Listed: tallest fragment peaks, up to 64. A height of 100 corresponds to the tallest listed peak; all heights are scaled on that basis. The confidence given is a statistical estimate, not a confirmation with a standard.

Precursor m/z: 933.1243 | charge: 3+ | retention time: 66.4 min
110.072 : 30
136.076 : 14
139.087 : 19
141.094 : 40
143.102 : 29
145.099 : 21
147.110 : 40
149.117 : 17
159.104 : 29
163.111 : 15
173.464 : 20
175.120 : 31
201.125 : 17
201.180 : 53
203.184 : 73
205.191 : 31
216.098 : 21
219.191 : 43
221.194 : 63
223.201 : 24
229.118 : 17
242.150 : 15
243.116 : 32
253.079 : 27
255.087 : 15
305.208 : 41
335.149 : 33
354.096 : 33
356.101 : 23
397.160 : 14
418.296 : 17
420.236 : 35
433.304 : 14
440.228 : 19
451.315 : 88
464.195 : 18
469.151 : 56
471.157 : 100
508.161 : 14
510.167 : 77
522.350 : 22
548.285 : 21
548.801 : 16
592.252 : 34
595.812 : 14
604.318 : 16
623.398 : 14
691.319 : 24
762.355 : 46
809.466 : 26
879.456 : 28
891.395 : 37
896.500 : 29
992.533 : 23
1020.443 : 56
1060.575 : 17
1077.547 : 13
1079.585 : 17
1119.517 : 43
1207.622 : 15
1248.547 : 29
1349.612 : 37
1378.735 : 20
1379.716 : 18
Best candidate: K[+304.2054]MEADLSQLQTEVEEAVQEC[+57.0215]R, probability 80% or [+304.2054]-KMEADLSQLQTEVEEAVQEC[+57.0215]R, probability 20%
Fragment annotation under the best match: y(1) 175.12, y(2) 335.15, y(3) 464.20, y(4) 592.25, y(5) 691.32, y(6) 762.36, y(7) 891.40, y(8) 1020.44, y(9) 1119.52, y(10) 1248.55, y(11) 1349.61, b(5) 879.46, b(5)++ 440.23, b(6) 992.53, b(7) 1079.59, b(8) 1207.62, b(8)++ 604.32, b(8)-NH3++ 595.81

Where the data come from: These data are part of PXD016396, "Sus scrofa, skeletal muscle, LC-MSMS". The biological source of the sample is Sus scrofa domesticus. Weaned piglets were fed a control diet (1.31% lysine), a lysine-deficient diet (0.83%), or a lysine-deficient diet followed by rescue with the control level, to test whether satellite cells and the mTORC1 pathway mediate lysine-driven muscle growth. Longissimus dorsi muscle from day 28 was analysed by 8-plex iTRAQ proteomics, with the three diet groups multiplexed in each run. Experimental condition: run type: fraction series; strain: Duroc x Landrace x Large White crossbred; material: longissimus dorsi skeletal muscle; multiplexed diets: control (1.31% lysine), lysine deficiency (0.83% lysine), lysine rescue, pooled reference; fraction: 10. Enzymatic digestion was performed using trypsin. Instrument = Orbitrap Fusion; fragmentation = HCD.